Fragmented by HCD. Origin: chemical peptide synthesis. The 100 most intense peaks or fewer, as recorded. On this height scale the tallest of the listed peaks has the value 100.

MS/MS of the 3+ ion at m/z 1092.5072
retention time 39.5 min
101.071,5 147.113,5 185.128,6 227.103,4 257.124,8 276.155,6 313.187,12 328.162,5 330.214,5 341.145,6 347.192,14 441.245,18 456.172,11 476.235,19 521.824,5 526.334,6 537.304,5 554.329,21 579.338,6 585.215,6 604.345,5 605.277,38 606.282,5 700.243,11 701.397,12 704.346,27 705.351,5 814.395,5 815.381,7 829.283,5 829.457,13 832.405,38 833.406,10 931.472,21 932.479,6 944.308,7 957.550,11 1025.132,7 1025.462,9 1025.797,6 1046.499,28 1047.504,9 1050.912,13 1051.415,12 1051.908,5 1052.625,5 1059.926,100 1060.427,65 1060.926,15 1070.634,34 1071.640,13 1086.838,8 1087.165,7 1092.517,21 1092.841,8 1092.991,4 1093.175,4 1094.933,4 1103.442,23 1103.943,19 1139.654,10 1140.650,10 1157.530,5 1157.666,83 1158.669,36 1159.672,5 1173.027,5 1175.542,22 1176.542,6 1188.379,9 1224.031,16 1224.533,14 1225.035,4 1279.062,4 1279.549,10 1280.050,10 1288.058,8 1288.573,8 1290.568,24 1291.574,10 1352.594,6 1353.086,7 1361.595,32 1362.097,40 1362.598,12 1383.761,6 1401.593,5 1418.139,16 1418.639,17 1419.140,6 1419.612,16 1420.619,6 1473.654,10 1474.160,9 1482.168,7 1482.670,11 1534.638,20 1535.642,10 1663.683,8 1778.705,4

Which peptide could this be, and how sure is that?
LAQQLFQKLSPENDEDEDEDVQVEEAEK (prob. 0.99)

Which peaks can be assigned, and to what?
y1 (147.113) | y2 (276.155) | y3 (347.192) | y4 (476.235) | y5 (605.277) | y6 (704.346) | y7 (832.405) | y8 (931.472) | y9 (1046.499) | y10 (1175.542) | y11 (1290.568) | y12 (1419.612) | y13 (1534.638) | y14 (1663.683) | y15 (1778.705) | y18++ (1059.926) | y19++ (1103.442) | y21++ (1224.031) | y22++ (1288.058) | y23++ (1361.595) | y24++ (1418.139) | y25++ (1482.168) | b2 (185.128) | b3 (313.187) | b4 (441.245) | b5 (554.329) | b6 (701.397) | b7 (829.457) | b8 (957.550) | b9 (1070.634) | b10 (1157.666) | b10++ (579.338) | b12 (1383.761) | b20++ (1173.027) | y7-H2O (814.395) | y7-NH3 (815.381) | y10-H2O (1157.530) | y12-H2O (1401.593) | y18-H2O++ (1050.912) | y19-NH3++ (1094.933) | y22-H2O++ (1279.062) | y22-NH3++ (1279.549) | y23-H2O++ (1352.594) | y25-NH3++ (1473.654) | b5-NH3 (537.304) | b9-H2O (1052.625) | b10-H2O (1139.654) | a5 (526.334) | precursor-NH3+++ (1086.838) | internal PE (227.103) | internal QQ (257.124) | internal AQQ (328.162) | internal PEN (341.145) | internal PEND (456.172) | internal PENDE (585.215) | internal PENDED (700.243) | immonium Q (101.071) | y5 isotope (606.282) | y6 isotope (705.351) | y7 isotope (833.406) | y8 isotope (932.479) | y9 isotope (1047.504) | y18-H2O++ isotope (1051.415) | y18-H2O++ 2nd isotope (1051.908) | y18++ isotope (1060.427) | y18++ 2nd isotope (1060.926) | b9 isotope (1071.640) | precursor-NH3+++ isotope (1087.165) | y19++ isotope (1103.943) | b10-H2O isotope (1140.650) | b10 isotope (1158.669) | b10 2nd isotope (1159.672) | y10 isotope (1176.542) | y21++ isotope (1224.533) | y21++ 2nd isotope (1225.035) | y22-NH3++ isotope (1280.050) | y11 isotope (1291.574) | y23-H2O++ isotope (1353.086) | y23++ isotope (1362.097) | y23++ 2nd isotope (1362.598) | y24++ isotope (1418.639) | y24++ 2nd isotope (1419.140) | y12 isotope (1420.619) | y25-NH3++ isotope (1474.160) | y25++ isotope (1482.670) | y13 isotope (1535.642)